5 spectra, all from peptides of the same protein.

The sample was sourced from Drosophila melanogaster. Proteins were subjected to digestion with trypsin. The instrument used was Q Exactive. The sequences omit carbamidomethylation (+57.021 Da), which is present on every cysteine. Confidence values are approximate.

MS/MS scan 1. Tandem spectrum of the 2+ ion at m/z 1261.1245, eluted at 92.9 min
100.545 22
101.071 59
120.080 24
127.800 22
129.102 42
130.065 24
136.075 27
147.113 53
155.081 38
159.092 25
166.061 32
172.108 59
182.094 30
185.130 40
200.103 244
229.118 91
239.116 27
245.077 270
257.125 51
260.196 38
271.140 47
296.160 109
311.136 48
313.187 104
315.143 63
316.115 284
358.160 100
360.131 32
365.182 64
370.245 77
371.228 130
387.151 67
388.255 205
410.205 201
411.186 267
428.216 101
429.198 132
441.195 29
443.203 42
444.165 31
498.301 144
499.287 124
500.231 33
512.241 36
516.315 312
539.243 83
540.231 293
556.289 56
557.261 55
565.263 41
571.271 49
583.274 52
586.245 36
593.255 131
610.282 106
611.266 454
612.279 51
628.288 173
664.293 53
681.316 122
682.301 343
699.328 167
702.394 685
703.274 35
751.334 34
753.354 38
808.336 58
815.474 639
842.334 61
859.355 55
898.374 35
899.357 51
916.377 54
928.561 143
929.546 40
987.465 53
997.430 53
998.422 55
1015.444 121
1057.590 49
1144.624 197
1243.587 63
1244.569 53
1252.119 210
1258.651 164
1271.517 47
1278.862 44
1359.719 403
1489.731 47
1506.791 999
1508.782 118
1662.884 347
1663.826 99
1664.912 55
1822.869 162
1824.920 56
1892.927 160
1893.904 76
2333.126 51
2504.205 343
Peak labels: 147.113 -> y1; 260.196 -> y2; 388.255 -> y3; 516.315 -> y4; 702.394 -> y5; 815.474 -> y6; 928.561 -> y7; 1057.590 -> y8; 1144.624 -> y9; 1359.719 -> y11; 1506.791 -> y12; 1662.884 -> y14; 200.103 -> b2; 313.187 -> b3; 428.216 -> b4; 557.261 -> b5; 628.288 -> b6; 699.328 -> b7; 859.355 -> b8; 916.377 -> b9; 1015.444 -> b10; 129.102 -> y1-H2O; 370.245 -> y3-H2O; 371.228 -> y3-NH3; 498.301 -> y4-H2O; 499.287 -> y4-NH3; 182.094 -> b2-H2O; 296.160 -> b3-NH3; 410.205 -> b4-H2O; 411.186 -> b4-NH3; 539.243 -> b5-H2O; 540.231 -> b5-NH3; 610.282 -> b6-H2O; 611.266 -> b6-NH3; 681.316 -> b7-H2O; 682.301 -> b7-NH3; 842.334 -> b8-NH3; 898.374 -> b9-H2O; 899.357 -> b9-NH3; 997.430 -> b10-H2O; 998.422 -> b10-NH3; 101.071 -> a1; 172.108 -> a2; 1252.119 -> precursor-H2O++; 185.130 -> internal-AL; 229.118 -> internal-LD; 245.077 -> internal-DE; 257.125 -> internal-QQ; 315.143 -> internal-WQ; 316.115 -> internal-DEA; 358.160 -> internal-LDE; 360.131 -> internal-AACG; 387.151 -> internal-DEAA; 429.198 -> internal-ALDE; 443.203 -> internal-WQQ; 556.289 -> internal-LWQQ; 120.080 -> imm F; 159.092 -> imm W
Peptide call: QALDEAACGVFTNSEILWQQIK, 99%

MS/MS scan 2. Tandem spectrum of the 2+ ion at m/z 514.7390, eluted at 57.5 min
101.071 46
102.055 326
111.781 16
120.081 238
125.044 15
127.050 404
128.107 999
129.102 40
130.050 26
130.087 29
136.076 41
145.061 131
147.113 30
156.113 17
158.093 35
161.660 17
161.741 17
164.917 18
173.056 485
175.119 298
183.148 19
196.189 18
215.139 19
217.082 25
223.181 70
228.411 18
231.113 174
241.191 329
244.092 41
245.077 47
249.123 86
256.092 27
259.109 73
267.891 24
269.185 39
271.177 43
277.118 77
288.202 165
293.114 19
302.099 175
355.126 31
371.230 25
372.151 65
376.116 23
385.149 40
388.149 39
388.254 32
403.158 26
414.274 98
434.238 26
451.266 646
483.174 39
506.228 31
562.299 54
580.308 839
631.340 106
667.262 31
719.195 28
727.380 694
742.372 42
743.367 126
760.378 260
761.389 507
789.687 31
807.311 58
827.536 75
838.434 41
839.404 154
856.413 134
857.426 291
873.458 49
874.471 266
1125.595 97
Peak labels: 175.119 -> y1; 288.202 -> y2; 451.266 -> y3; 580.308 -> y4; 727.380 -> y5; 856.413 -> y6; 173.056 -> b2; 302.099 -> b3; 158.093 -> y1-NH3; 271.177 -> y2-NH3; 434.238 -> y3-NH3; 562.299 -> y4-H2O; 145.061 -> a2; 506.228 -> precursor-NH3++; 217.082 -> internal-DE-CO; 245.077 -> internal-DE; 249.123 -> internal-EF-CO; 259.109 -> internal-EF-H2O; 277.118 -> internal-EF; 293.114 -> internal-EY; 102.055 -> imm E; 120.081 -> imm F; 136.076 -> imm Y
Peptide call: GDEFEYLR, 99%

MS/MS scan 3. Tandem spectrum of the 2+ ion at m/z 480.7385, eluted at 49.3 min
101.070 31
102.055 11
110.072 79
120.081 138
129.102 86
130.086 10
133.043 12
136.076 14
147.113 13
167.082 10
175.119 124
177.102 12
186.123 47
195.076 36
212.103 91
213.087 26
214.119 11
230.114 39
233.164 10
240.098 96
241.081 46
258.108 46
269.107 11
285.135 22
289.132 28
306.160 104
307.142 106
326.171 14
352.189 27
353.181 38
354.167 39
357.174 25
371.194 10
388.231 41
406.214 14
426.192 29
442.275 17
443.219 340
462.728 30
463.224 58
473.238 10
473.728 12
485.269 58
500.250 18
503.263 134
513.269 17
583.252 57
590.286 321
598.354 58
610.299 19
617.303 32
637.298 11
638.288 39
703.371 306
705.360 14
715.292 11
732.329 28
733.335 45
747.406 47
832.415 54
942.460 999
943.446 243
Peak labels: 175.119 -> y1; 306.160 -> y2; 443.219 -> y3; 590.286 -> y4; 703.371 -> y5; 352.189 -> y5++; 832.415 -> y6; 258.108 -> b2; 371.194 -> b3; 289.132 -> y2-NH3; 426.192 -> y3-NH3; 240.098 -> b2-H2O; 241.081 -> b2-NH3; 353.181 -> b3-H2O; 354.167 -> b3-NH3; 500.250 -> b4-H2O; 638.288 -> b5-NH3; 101.070 -> a1; 230.114 -> a2; 269.107 -> internal-HM; 285.135 -> internal-FH; 102.055 -> imm E; 110.072 -> imm H; 120.081 -> imm F
Peptide call: QELFHMR, 99%

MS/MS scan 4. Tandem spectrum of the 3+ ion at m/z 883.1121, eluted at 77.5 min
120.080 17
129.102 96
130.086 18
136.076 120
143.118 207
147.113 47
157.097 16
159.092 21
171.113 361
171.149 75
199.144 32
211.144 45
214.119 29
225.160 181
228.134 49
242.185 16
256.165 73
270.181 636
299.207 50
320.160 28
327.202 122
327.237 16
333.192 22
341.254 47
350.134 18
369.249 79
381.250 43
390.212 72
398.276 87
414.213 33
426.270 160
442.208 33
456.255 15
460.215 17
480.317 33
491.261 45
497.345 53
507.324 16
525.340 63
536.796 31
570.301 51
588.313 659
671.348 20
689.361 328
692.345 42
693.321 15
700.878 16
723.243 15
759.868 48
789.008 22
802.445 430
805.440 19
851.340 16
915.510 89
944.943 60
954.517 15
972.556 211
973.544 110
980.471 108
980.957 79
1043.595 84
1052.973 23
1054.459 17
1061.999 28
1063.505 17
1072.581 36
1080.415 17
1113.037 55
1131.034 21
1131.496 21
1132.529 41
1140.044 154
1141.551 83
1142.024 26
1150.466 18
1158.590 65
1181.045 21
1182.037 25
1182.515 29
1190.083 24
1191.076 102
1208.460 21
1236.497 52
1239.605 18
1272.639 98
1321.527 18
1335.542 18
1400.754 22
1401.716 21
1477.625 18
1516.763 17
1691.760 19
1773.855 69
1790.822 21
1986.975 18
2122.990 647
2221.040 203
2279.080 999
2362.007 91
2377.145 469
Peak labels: 147.113 -> y1; 333.192 -> y2; 390.212 -> y3; 491.261 -> y4; 588.313 -> y5; 689.361 -> y6; 802.445 -> y7; 972.556 -> y9; 1043.595 -> y10; 1400.754 -> y13; 700.878 -> y13++; 1773.855 -> y16; 944.943 -> y17++; 980.471 -> y18++; 2122.990 -> y19; 1061.999 -> y19++; 2279.080 -> y21; 1140.044 -> y21++; 171.113 -> b2; 270.181 -> b3; 369.249 -> b4; 426.270 -> b5; 525.340 -> b6; 129.102 -> y1-H2O; 130.086 -> y1-NH3; 570.301 -> y5-H2O; 671.348 -> y6-H2O; 1131.034 -> y21-H2O++; 507.324 -> b6-H2O; 143.118 -> a2; 242.185 -> a3; 341.254 -> a4; 398.276 -> a5; 497.345 -> a6; 157.097 -> internal-VG; 171.149 -> internal-VV-CO; 199.144 -> internal-VV; 256.165 -> internal-VVG; 320.160 -> internal-GVY; 350.134 -> internal-YAD; 442.208 -> internal-PTGW; 136.076 -> imm Y; 159.092 -> imm W
Peptide call: GLVVGVYADEEDKNDAGILTPTGWK, 99%

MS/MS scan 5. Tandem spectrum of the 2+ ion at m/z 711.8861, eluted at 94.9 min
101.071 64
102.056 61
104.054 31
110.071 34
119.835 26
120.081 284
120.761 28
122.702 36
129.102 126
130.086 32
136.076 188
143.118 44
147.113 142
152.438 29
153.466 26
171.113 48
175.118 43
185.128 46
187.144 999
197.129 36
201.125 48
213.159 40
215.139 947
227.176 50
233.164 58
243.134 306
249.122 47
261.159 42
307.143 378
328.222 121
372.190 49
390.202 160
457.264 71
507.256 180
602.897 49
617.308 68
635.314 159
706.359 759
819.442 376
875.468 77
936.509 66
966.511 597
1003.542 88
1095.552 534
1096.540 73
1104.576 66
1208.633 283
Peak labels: 147.113 -> y1; 307.143 -> y2; 507.256 -> y4; 635.314 -> y5; 706.359 -> y6; 819.442 -> y7; 966.511 -> y8; 1095.552 -> y9; 1208.633 -> y10; 215.139 -> b2; 328.222 -> b3; 457.264 -> b4; 1003.542 -> b9; 129.102 -> y1-H2O; 130.086 -> y1-NH3; 617.308 -> y5-H2O; 197.129 -> b2-H2O; 187.144 -> a2; 185.128 -> internal-IA; 201.125 -> internal-SI; 227.176 -> internal-LI; 233.164 -> internal-FI-CO; 243.134 -> internal-IE; 261.159 -> internal-FI; 372.190 -> internal-IEF-H2O; 390.202 -> internal-IEF; 101.071 -> imm Q; 102.056 -> imm E; 120.081 -> imm F
Peptide call: TLIEFIAQSICK, 99%

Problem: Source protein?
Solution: Cytosol aminopeptidase (S-Lap2, Q9VSM7).

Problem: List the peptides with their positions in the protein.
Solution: GLVVGVYADEEDKNDAGILTPTGWK (52-76), QELFHMR (323-329), QALDEAACGVFTNSEILWQQIK (424-445), GDEFEYLR (516-523), TLIEFIAQSICK (533-544).

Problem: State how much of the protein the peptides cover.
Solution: They cover 13% of the protein, 74 of its 552 residues.